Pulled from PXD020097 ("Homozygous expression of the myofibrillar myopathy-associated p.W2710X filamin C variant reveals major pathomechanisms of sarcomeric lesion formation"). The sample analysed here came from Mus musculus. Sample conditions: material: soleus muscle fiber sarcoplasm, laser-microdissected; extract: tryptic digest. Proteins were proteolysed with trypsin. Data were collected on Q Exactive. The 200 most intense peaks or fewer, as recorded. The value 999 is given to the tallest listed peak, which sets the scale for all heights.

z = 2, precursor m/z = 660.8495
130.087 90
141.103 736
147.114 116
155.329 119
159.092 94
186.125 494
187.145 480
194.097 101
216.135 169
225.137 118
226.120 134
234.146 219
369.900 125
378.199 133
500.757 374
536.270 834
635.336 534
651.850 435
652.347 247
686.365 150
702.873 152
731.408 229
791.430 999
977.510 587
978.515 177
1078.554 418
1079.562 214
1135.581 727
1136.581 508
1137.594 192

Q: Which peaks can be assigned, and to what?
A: 147.114 y1 +K, 234.146 y2 +S, 378.199 y4 +GS, 536.270 y6 +SA, 635.336 y7 +V, 791.430 y9 +GV, 977.510 y10 +W, 1078.554 y11 +T, 1135.581 y12 +G, 186.125 b1 +(cam)-K, 686.365 b6, 130.087 y1-17, 216.135 y2-18, 225.137 b2-18, 226.120 b2-17, 651.850 prec-18^2+, 159.092 imm(W), 652.347 prec-18^2+ isotope, 978.515 y10 isotope, 1079.562 y11 isotope, 1136.581 y12 isotope, 1137.594 y12 2nd isotope

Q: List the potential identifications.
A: (cam)-KGTWGVVSAGSSK (prob. 85%) / something else (prob. 15%)

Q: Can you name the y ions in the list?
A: y1, y2, y4, y6, y7, y9, y10, y11 and y12.

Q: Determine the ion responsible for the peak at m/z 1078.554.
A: At m/z 1078.554 the ion is y11, which denotes the last 11 residues (TWGVVSAGSSK), charge 1+.

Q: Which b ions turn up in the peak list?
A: b1 and b6.